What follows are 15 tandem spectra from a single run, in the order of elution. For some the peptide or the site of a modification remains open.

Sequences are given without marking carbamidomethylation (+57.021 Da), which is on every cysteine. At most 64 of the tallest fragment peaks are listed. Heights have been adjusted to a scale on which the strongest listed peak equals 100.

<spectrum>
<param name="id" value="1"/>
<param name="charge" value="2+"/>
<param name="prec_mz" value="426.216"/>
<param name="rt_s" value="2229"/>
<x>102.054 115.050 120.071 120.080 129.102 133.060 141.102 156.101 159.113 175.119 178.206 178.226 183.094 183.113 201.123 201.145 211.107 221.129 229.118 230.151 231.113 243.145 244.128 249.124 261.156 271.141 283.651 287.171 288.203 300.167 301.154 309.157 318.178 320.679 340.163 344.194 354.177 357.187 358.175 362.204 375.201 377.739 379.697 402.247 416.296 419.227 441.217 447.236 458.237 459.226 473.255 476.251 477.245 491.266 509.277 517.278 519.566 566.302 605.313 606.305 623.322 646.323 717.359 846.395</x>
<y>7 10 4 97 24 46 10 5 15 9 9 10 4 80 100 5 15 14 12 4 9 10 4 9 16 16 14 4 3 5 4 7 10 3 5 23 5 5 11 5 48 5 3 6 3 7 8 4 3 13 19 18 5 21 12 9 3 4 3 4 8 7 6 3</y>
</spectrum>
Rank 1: no peptide assigned

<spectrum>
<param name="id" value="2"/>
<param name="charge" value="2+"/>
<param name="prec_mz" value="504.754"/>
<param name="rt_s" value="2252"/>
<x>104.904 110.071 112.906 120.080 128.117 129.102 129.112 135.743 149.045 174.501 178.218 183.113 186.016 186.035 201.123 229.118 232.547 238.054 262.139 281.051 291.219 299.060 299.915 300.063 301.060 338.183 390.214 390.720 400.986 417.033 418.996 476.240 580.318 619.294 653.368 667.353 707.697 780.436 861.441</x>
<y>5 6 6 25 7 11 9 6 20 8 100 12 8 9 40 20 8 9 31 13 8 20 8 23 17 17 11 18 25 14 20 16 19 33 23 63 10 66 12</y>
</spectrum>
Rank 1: FK(gg)DLEDK
Confidence in the match: possible
Peak assignments:
- 120.080: immonium F
- 129.102: y1-H2O
- 262.139: y2
- 390.214: b2
- 619.294: y5
- 861.441: y6

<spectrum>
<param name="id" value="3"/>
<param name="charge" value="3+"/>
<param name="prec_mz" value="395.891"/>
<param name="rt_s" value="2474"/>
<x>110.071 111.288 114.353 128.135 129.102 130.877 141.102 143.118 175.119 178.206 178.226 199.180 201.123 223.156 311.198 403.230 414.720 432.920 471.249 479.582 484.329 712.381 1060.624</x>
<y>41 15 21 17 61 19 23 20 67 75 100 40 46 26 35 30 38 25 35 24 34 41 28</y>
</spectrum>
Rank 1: no reliable match

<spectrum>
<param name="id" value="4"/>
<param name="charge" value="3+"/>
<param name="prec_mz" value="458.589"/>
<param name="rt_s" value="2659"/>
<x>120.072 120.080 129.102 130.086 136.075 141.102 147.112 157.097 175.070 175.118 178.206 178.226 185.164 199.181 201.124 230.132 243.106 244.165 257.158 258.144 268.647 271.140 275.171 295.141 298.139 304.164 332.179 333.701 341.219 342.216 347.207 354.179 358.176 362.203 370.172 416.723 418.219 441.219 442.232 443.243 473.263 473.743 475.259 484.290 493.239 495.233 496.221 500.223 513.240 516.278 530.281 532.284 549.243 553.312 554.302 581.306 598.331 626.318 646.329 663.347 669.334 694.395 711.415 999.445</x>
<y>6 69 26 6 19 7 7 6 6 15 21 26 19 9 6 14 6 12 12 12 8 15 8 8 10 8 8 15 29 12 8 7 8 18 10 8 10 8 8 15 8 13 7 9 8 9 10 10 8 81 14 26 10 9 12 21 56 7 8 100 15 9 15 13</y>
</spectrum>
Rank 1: unidentified

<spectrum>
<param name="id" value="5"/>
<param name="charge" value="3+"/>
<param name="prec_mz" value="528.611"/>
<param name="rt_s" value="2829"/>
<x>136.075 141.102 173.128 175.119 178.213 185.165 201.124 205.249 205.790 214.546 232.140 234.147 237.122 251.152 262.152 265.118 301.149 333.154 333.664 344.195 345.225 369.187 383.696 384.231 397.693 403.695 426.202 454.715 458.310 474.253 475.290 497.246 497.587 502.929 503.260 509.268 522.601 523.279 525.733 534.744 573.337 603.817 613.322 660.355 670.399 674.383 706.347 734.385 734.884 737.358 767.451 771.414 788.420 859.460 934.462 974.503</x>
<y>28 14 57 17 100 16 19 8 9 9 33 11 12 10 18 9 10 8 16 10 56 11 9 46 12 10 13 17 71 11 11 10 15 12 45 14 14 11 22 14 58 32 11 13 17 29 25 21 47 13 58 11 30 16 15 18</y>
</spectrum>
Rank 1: no confident match

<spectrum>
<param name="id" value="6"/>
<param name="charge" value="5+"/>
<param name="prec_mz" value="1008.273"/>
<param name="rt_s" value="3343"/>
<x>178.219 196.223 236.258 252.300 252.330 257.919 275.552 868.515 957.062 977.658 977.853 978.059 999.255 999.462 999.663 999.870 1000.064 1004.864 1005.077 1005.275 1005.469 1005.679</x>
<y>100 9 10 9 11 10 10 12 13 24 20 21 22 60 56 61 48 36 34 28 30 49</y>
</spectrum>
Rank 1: unassigned

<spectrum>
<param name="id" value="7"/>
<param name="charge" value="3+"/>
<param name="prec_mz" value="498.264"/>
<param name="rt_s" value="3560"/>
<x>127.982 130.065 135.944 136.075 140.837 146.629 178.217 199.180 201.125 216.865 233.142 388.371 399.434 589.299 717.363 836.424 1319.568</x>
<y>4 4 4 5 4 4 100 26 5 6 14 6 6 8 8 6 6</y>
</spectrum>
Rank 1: not identified

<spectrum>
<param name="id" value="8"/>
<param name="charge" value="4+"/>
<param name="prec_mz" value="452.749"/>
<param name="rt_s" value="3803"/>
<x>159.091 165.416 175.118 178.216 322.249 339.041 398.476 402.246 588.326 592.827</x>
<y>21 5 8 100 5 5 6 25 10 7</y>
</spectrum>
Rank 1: HHSK(gg)LLVSGFWGVAR
Confidence in the match: possible
Peak assignments:
- 159.091: immonium W
- 175.118: y1
- 402.246: y4
- 588.326: y5

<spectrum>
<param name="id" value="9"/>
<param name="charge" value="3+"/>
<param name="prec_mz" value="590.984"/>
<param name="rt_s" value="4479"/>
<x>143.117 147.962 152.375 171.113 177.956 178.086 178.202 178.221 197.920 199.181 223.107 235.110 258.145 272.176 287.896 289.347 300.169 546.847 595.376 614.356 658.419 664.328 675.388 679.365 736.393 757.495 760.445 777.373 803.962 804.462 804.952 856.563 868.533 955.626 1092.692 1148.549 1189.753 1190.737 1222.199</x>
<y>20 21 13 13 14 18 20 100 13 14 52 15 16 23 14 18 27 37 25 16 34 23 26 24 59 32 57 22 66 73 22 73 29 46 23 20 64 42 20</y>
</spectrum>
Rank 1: LWPLLEK(gg)DSSLEAR
Confidence in the match: possible
Peak assignments:
- 272.176: a2
- 300.169: b2
- 736.393: y12²⁺
- 777.373: y7
- 1148.549: y9
Likely also present: YSGLCPHVVVLVATVR (3+), giving y7 757.495, y8 856.563, y9 955.626, y10 1092.692

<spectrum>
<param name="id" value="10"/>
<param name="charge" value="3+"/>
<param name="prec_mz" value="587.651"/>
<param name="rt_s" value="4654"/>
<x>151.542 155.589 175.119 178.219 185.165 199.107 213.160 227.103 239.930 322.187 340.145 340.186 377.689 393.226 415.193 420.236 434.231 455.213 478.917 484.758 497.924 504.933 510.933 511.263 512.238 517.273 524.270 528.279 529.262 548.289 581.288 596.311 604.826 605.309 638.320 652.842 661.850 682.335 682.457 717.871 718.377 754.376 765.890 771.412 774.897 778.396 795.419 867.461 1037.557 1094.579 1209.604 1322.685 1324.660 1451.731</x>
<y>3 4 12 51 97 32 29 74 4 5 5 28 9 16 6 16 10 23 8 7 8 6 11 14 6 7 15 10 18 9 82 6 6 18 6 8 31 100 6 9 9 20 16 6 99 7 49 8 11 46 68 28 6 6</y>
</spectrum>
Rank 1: unassigned

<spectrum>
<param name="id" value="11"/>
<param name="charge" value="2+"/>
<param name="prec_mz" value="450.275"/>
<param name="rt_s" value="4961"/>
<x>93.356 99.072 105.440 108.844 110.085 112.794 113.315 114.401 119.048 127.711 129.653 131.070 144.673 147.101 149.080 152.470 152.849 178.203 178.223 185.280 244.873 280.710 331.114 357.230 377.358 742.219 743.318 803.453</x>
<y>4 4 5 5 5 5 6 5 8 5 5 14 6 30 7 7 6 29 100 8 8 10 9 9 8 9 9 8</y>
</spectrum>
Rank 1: no confident match

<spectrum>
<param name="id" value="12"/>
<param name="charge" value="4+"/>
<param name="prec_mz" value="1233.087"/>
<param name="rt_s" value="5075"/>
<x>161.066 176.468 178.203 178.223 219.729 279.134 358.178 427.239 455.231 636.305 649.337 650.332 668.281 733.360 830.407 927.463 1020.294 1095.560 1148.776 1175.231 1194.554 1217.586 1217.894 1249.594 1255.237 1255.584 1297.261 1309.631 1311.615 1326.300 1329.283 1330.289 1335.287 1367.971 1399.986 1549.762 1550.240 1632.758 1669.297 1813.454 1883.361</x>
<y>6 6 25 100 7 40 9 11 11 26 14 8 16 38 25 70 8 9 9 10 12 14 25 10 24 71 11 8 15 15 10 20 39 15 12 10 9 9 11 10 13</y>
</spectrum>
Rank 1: unknown

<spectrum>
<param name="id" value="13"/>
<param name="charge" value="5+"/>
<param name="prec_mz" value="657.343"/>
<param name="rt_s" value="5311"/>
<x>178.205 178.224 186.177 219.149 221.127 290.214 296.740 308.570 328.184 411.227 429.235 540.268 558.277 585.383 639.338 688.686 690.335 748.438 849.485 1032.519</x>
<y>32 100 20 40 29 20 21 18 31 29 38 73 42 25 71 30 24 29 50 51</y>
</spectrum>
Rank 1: unidentified

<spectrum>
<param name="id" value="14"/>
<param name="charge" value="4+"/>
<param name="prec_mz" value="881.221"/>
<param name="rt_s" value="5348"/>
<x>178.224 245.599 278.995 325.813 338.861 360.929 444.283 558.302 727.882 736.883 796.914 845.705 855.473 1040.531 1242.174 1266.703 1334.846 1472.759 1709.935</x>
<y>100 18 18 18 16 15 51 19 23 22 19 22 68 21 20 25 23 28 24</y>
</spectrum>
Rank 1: unknown

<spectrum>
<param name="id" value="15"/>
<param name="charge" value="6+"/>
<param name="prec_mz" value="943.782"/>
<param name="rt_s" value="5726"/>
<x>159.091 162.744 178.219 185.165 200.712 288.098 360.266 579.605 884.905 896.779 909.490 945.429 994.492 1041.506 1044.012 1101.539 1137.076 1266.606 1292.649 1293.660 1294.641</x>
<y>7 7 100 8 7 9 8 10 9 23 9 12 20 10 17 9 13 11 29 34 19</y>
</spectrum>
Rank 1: unassigned

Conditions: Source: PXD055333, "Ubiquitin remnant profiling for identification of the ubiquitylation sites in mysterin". The sample comes from Homo sapiens. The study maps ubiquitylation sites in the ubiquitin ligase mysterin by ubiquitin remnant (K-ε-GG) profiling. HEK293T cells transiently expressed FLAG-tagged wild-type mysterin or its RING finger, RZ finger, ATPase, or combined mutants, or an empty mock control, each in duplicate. Sample details: strain: HEK293T; material: cells; genotype: mysterin ATPase mutant (K2426A/K2775A) overexpression; extract: K-ε-GG ubiquitin remnant peptide enrichment. Proteolytic enzyme: trypsin. Spectra were recorded on Orbitrap Fusion Lumos using HCD fragmentation.